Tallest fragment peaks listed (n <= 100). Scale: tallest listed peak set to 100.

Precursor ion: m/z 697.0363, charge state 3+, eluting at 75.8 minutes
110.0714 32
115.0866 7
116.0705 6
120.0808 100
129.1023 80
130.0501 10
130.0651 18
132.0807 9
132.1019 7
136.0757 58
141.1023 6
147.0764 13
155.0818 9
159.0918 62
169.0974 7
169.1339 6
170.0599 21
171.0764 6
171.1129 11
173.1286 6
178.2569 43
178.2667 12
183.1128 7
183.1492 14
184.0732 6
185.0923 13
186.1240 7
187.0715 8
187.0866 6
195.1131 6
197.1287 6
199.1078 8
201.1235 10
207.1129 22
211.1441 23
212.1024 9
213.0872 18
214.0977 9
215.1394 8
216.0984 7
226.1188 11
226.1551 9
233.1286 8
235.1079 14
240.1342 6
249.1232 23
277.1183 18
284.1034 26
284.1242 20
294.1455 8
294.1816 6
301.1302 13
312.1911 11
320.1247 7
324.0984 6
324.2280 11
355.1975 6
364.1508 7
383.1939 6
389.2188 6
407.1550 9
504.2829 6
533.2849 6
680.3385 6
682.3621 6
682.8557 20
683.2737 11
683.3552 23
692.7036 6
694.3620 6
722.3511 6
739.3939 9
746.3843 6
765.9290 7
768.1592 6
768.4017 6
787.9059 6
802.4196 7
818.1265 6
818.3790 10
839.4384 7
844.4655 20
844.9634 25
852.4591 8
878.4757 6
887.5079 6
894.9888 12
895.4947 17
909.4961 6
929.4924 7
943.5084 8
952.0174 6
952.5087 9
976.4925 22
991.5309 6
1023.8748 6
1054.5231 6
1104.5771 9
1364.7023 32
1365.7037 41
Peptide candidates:
1) WNTPLLPYKSYRIYFQ | 0.99
Intensity explained: 43%
Bonds covered: 10 of 15
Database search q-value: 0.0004
Source protein: Receptor-type tyrosine-protein phosphatase mu (PTPRM, P28827)
Taxon: Homo sapiens
Order not fixed by the main ion series: P4-L5, P7-Y8, S10-Y11, R12-Y14
Labelled peaks: 147.0764: y1, 294.1455: y2, 976.4925: y7, 1104.5771: y8, 1364.7023: y10, 682.8557: y10²⁺, 739.3939: y11²⁺, 844.4655: y13²⁺, 894.9888: y14²⁺, 952.0174: y15²⁺, 301.1302: b2, 682.3621: b11²⁺, 130.0501: y1-NH3, 277.1183: y2-NH3, 284.1034: b2-NH3, 294.1816: internal TPL-H2O, 312.1911: internal TPL, 324.2280: internal PLL, 389.2188: internal PYK, 120.0808: imm. F, 136.0757: imm. Y, 159.0918: imm. W, 683.3552: y10²⁺ M+1, 844.9634: y13²⁺ M+1, 895.4947: y14²⁺ M+1, 1365.7037: y10 M+1

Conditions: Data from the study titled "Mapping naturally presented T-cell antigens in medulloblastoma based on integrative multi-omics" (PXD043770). The sample analysed here came from Homo sapiens. No protease step here; the peptides were measured undigested. MS2 spectra: HCD, acquired on Orbitrap Fusion Lumos.